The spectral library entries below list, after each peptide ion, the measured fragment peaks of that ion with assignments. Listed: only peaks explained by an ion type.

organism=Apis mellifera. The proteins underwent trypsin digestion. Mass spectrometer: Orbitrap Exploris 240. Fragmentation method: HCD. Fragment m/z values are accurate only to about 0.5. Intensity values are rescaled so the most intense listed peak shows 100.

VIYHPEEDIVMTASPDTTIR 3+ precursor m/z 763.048
1196.72|34 [b10 isotope];1195.67|48 [b10];1097.62|55 [b9 isotope];1096.62|90 [b9];1093.63|26 [y10 isotope];1092.67|36 [y10]
1068.60|13 [a9];984.52|54 [b8 isotope];983.57|100 [b8];962.57|31 [y9 isotope];961.61|55 [y9];943.59|9 [y9-H2O]
861.51|27 [y8 isotope];860.55|55 [y8];790.48|28 [y7 isotope];789.46|83 [y7];703.48|35 [y6 isotope];702.50|93 [y6]
685.43|12 [y6-NH3];606.45|8 [y5 isotope];605.35|21 [y5];514.29|14 [b4 isotope];513.35|50 [b4];491.36|19 [y4 isotope]
490.35|75 [y4];485.32|33 [a4];389.29|10 [y3];351.77|14 [y6^2];288.30|8 [y2];213.24|20 [b2]
185.25|26 [a2];175.19|30 [y1]
Confidence: 99%

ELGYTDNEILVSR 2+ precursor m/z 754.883
1267.75|24 [y11 isotope];1266.75|39 [y11];1209.68|10 [y10];1047.58|27 [y9 isotope];1046.65|62 [y9];946.56|19 [y8 isotope]
945.60|35 [y8];831.53|14 [y7 isotope];830.56|38 [y7];716.45|15 [y6];587.39|32 [y5];474.33|34 [y4]
445.30|10 [b4-H2O];435.30|11 [a4];361.25|29 [y3];344.24|11 [y3-NH3];343.24|10 [y3-H2O];300.19|17 [b3]
282.24|10 [b3-H2O];262.20|36 [y2];243.21|30 [b2];225.22|46 [b2-H2O];215.23|83 [a2];175.22|27 [y1]
157.19|14 [y1-H2O];136.17|100 [imm Y]
Confidence: 99%

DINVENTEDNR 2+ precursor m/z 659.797
1091.58|11 [y9 isotope];1090.60|20 [y9];1073.54|8 [y9-NH3];977.54|10 [y8 isotope];976.54|18 [y8];878.48|25 [y7 isotope]
877.49|52 [y7];859.47|11 [y7-H2O];749.37|8 [y6 isotope];748.45|29 [y6];731.40|8 [y6-NH3];634.35|10 [y5]
533.35|6 [y4];442.28|7 [b4];414.28|6 [a4];404.28|8 [y3];343.24|47 [b3];325.19|5 [b3-H2O]
289.23|39 [y2];272.23|9 [y2-NH3];229.22|36 [b2];211.19|5 [b2-H2O];201.23|100 [a2];175.29|10 [y1]
157.24|7 [y1-H2O]
Confidence: 99%

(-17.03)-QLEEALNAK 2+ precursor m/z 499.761
645.37|15 [y6];516.36|44 [y5];445.31|28 [y4];354.24|20 [b3];332.27|41 [y3];326.22|16 [a3]
315.23|19 [y3-NH3];225.19|38 [b2];218.20|31 [y2];201.20|31 [y2-NH3];197.18|100 [a2];147.17|40 [y1]
129.21|41 [y1-H2O]
Confidence: 99%

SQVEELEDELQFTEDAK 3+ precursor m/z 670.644
951.61|18 [y8];838.49|39 [y7];711.38|36 [y6 isotope];710.44|97 [y6];686.44|22 [b6];573.38|32 [b5]
564.30|27 [y5 isotope];563.34|62 [y5];555.33|20 [b5-H2O];462.34|31 [y4];444.26|41 [b4];426.29|23 [b4-H2O]
333.24|44 [y3];315.26|43 [b3];298.23|25 [b3-NH3];218.24|68 [y2];216.19|100 [b2];199.17|32 [b2-NH3]
147.28|39 [y1]
Confidence: 99%